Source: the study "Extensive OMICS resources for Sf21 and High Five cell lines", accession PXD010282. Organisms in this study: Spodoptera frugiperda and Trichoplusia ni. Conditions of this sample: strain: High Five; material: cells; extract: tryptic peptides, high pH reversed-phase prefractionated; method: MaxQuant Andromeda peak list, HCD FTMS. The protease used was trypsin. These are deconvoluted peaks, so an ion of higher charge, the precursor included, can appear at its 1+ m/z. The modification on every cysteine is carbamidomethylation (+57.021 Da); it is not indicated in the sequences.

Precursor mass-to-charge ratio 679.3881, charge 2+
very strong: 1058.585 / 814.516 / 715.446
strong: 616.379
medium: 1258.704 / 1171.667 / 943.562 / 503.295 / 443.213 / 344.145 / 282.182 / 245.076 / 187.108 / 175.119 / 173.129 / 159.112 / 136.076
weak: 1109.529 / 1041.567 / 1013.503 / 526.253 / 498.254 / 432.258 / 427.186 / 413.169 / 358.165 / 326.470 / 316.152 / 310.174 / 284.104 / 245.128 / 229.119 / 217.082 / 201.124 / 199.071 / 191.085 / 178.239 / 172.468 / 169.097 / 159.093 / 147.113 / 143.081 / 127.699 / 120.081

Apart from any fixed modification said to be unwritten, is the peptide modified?
Reportable modification: yes; deamidation on N4.

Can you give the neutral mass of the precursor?
1356.762 Da, calculated as (m/z − 1.00728) × 2.

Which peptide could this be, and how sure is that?
VSLN(deam)EVVIASAVR (prob. 0.99)

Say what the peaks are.
y1 +R 175.119 | y4 +SAV 432.258 | y5 +A 503.295 | y6 +I 616.379 | y7 +V 715.446 | y8 +V 814.516 | y9 +E 943.562 | y10 +N(deam) 1058.585 | y11 +L 1171.667 | y12 +S 1258.704 | b2 +VS 187.108 | y10-NH3 1041.567 | b2-H2O 169.097 | b3-H2O 282.182 | b5-H2O 526.253 | a2 159.112 | internal-SL-CO 173.129 | internal-SL 201.124 | internal-N(deam)E-CO 217.082 | internal-LN(deam) 229.119 | internal-N(deam)E 245.076 | internal-SLN(deam) 316.152 | internal-N(deam)EV 344.145 | internal-N(deam)EVV 443.213

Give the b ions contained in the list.
b2.

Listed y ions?
y1, y4, y5, y6, y7, y8, y9, y10, y11 and y12.